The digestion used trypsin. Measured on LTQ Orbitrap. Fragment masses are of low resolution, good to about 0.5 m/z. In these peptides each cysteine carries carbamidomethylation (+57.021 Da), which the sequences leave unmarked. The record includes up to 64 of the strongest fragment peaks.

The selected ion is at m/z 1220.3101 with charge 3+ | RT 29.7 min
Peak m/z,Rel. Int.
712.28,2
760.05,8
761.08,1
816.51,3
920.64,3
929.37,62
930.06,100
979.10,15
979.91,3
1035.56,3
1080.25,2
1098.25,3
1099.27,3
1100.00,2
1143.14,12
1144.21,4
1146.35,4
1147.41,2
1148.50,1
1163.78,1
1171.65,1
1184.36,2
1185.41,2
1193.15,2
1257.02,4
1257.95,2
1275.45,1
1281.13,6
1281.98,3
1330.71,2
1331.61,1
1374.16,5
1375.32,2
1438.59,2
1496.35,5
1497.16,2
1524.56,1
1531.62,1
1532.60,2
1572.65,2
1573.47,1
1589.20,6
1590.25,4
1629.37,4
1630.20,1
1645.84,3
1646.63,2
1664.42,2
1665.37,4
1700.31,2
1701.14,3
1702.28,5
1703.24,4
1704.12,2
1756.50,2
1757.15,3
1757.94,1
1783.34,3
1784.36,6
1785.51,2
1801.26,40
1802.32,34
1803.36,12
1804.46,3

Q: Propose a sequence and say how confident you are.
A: AVVVLDADDTVLYSQLVPEIKDEPNYDAALAALK
Certainty: 99%

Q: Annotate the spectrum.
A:
mz,ion
929.37,y17 2+
979.10,y18 2+
1143.14,y21 2+
1757.15,b33 2+